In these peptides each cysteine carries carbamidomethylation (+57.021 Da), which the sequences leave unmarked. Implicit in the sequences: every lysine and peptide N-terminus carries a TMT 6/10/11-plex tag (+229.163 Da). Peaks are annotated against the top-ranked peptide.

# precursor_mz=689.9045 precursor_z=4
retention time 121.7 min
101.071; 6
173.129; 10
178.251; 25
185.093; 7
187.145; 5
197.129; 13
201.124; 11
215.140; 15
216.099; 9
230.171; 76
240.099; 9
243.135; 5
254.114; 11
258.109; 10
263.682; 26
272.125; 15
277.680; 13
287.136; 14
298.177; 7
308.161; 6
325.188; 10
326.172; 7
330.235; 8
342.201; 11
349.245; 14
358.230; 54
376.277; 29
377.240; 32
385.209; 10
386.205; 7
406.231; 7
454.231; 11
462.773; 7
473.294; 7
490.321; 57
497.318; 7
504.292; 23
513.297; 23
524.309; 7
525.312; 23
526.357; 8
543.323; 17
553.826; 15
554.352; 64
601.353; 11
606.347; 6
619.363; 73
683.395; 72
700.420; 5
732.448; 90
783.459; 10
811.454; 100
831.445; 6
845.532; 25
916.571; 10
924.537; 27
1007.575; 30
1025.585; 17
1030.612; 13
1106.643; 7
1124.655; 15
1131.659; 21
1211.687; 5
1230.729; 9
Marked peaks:
376.28  y1 +K
490.32  y2 +N
619.36  y3 +E
732.45  y4 +L
845.53  y5 +I
916.57  y6 +A
1030.61  y7 +N
1131.66  y8 +T
1230.73  y9 +V
358.23  b1 +Q
554.35  b3 +PV
683.40  b4 +E
811.45  b5 +Q
924.54  b6 +I
1025.59  b7 +T
1124.66  b8 +V
1211.69  b9 +S
473.29  y2-NH3
601.35  y3-H2O
1007.58  b7-H2O
1106.64  b8-H2O
330.24  a1
526.36  a3
783.46  a5
173.13  int. TV-CO
187.15  int. IT-CO
197.13  int. PV
201.12  int. TV
215.14  int. IT
216.10  int. TN
240.10  int. EQ-H2O
243.14  int. LE
258.11  int. EQ
287.14  int. TNA
308.16  int. PVE-H2O
326.17  int. PVE
386.21  int. VTNA
454.23  int. PVEQ
101.07  Q immonium
230.17  tag ion
Shortlist:
#1 QPVEQITVSTTLVTNAILENK (confidence 99%)
Calculated monoisotopic mass: 2755.5737 Da | Precursor mass error: +5.5 ppm | Matched intensity: 75% | From protein: Hydantoinase/oxoprolinase (Dhaf_2734, B8FWE8) | Observed mass: 2755.589 Da

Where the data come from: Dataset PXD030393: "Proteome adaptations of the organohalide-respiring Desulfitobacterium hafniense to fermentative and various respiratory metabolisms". Sample organism: Desulfitobacterium hafniense DCB-2. The sample: strain: DCB-2; material: cells; extract: OFF-Gel peptide fraction; fraction: 02. The proteins had been digested by trypsin. The peptide ions were fragmented by HCD; the mass spectrometer was Orbitrap Fusion Lumos.